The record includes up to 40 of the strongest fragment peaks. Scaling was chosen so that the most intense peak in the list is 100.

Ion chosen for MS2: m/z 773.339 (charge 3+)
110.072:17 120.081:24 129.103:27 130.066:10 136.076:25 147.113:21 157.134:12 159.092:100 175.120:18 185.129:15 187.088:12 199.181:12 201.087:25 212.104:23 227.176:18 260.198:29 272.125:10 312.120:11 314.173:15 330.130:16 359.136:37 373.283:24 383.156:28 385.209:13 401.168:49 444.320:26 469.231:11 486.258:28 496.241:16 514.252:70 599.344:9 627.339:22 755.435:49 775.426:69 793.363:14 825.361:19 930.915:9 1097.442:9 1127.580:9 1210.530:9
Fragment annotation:
y1	175.120
y13(2+)	825.361
y15(2+)	930.915
b3	359.136
imm. H	110.072
imm. Y	136.076
imm. W	159.092
Interpretation: DGWVPNPSQSYNEWSQHMR (prob. 50%) / DGWVPNPSQSFNEWSQHM(+15.99)R (prob. 10%)
Different peptides fit this precursor.

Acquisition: Digest: trypsin. Fragmentation = HCD.